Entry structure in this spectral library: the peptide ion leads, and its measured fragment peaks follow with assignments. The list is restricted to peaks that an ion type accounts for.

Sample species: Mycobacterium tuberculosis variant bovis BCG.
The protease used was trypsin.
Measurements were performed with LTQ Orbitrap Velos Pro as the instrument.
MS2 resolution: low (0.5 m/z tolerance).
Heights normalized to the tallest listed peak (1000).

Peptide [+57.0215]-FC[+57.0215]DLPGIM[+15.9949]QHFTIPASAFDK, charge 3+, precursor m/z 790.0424
888.69=1000 y16^2+
1002.80=496 y18^2+
480.15=163 b3
945.28=131 y17^2+ or b16^2+
593.24=104 b4
1082.82=103 y19^2+
755.14=72 y13^2+
735.45=53 y7
565.34=40 a4
365.17=31 b2
481.16=28 b3 isotope
594.36=21 b4 isotope
736.41=19 y7 isotope
1096.66=16 y10
690.30=16 b5
Assignment confidence: probable, 85%

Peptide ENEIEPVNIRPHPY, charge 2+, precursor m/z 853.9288
1092.57=1000 y9
1093.57=458 y9 isotope
845.00=407 precursor-18^2+
1221.58=262 y10
1428.69=197 b12
896.42=173 y7
669.33=165 y5
546.93=157 y9^2+
1222.57=129 y10 isotope
1194.57=112 b10
1429.68=112 b12 isotope
355.04=108 b3-18
1410.65=100 b12-18
715.01=96 b12^2+
279.08=84 y2
789.58=77 y13^2+
668.04=77 y11^2+
468.19=67 b4-18
732.55=67 y12^2+
782.39=62 y6
1195.57=59 b10 isotope
373.10=55 b3
513.23=55 y4
611.55=55 y10^2+
615.21=51 b5
1176.57=46 b10-18
670.35=46 y5 isotope
Assignment confidence: confident, 99%